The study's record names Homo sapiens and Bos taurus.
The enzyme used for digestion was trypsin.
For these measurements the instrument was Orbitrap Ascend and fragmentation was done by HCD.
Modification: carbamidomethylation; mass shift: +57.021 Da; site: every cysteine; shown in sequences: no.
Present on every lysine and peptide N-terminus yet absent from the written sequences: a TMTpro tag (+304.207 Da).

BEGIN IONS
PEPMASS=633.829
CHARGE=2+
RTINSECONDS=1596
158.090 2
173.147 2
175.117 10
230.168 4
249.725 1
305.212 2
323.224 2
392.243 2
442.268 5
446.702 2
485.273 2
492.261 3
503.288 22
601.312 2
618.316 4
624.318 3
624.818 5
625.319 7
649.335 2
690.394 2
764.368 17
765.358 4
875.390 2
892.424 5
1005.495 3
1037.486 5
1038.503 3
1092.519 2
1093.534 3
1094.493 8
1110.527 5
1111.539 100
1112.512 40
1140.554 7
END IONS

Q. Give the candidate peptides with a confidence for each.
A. SQEDQLSR
Probability: 99%

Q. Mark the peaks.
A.
mz,ion
158.090,y1-NH3+
175.117,y1+
305.212,cleaved tag
392.243,b1+
485.273,y4-H2O+
503.288,y4+
618.316,y5+
624.818,precursor-H2O++
625.319,precursor-NH3++
649.335,b3+
764.368,b4+
875.390,b5-NH3+
892.424,b5+

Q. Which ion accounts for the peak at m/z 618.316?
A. mz=618.316; ion=y5+; description=the last 5 residues (DQLSR), charge 1+

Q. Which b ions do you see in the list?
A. b1, b3, b4 and b5.